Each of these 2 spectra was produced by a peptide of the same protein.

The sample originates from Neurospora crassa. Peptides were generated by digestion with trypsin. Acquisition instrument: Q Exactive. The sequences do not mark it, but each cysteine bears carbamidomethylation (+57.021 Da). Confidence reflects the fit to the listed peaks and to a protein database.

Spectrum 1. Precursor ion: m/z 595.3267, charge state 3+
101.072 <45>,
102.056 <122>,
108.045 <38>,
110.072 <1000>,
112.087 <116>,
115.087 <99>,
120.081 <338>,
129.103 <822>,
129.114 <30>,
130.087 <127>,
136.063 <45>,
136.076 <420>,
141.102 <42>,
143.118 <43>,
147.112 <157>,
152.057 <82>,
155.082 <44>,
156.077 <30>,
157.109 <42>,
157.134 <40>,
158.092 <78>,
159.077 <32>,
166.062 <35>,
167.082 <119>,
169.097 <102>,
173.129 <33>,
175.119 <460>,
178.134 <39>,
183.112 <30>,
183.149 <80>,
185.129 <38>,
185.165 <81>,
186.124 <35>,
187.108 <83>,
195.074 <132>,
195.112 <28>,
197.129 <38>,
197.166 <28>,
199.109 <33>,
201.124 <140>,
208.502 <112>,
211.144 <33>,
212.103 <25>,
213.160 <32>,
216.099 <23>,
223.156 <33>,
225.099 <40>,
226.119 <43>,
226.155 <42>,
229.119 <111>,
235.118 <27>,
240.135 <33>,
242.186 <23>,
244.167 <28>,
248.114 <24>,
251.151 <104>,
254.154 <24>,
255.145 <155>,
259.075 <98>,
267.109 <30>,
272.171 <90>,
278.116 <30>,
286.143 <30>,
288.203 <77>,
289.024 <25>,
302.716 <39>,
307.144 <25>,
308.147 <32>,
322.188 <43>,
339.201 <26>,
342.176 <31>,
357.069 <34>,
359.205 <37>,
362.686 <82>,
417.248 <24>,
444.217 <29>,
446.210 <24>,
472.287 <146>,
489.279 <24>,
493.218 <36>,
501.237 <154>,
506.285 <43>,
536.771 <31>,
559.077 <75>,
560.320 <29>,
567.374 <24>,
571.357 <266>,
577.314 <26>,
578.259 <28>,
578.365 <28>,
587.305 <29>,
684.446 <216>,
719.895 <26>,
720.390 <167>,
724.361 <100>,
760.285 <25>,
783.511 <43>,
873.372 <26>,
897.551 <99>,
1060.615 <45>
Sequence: KLDTEHYNVIVISPR [99%]
Fragment ions:
110.072: imm(H)
175.119: y1+
136.076: imm(Y)
571.357: y5+
684.446: y6+
255.145: y2-NH3+
501.237: b8++
472.287: y4+
201.124: IS internal
102.056: imm(E)
112.087: imm(R-NH3)
229.119: LD internal
724.361: b6+
897.551: y8+
272.171: y2+
362.686: b6++
185.165: VI-CO internal
158.092: y1-NH3+
1060.615: y9+
783.511: y7+
157.109: y1-H2O+
359.205: y3+
173.129: IS-CO internal
213.160: VI internal
342.176: y3-NH3+
278.116: YN internal
129.114: imm(R)
183.112: IS-H2O internal
267.109: EH internal
444.217: b7++
587.305: b5+
339.201: b3-H2O+
242.186: b2+

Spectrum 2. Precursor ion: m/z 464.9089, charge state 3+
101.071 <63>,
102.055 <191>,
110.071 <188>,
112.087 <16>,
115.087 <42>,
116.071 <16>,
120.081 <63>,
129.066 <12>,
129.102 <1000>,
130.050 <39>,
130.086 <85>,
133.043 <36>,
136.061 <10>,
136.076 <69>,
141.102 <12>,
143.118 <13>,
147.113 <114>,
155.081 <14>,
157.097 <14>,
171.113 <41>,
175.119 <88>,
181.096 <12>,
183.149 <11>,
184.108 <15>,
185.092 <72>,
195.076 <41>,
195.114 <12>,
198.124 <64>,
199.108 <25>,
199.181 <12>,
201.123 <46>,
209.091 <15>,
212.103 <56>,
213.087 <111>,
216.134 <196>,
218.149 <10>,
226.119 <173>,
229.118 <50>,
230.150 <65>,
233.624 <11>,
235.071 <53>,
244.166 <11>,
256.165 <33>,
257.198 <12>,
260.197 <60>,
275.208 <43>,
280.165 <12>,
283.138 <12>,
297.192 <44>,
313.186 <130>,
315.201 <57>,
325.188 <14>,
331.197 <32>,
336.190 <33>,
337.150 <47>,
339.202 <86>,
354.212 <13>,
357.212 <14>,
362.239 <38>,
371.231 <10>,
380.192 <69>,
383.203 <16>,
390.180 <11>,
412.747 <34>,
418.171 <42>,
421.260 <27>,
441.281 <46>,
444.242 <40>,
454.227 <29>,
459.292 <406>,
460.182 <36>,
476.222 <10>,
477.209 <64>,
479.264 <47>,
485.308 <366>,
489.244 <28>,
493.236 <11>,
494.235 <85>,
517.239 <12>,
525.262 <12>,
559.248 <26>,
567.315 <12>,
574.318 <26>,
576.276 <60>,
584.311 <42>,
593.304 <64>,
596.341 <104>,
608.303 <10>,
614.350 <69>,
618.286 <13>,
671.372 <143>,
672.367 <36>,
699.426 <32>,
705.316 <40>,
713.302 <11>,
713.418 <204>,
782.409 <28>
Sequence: NPGPQVEPDPSKK [99%]
Fragment ions:
129.102: y1-H2O+
459.292: y4+
102.055: imm(E)
671.372: y6+
313.186: PSK internal
147.113: y1+
130.086: y1-NH3+
494.235: b5+
380.192: PGPQ internal
230.150: y4++
477.209: b5-NH3+
593.304: b6+
101.071: imm(Q)
576.276: b6-NH3+
212.103: b2+
479.264: PGPQV internal
441.281: y4-H2O+
275.208: y2+
195.076: b2-NH3+
705.316: b7-NH3+
362.239: y3+
336.190: y6++
454.227: PQVE internal
782.409: y7-H2O+
574.318: y5+
184.108: a2+
325.188: PQV internal
283.138: GPQ internal
257.198: y2-H2O+
476.222: b5-H2O+
608.303: PGPQVE internal

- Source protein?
  NADH:ubiquinone reductase (non-electrogenic) (nde-2, Q7S2Y9).

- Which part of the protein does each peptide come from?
  NPGPQVEPDPSKK (101-113), KLDTEHYNVIVISPR (130-144).

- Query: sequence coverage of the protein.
  Together they cover 28 out of 577 residues (5%).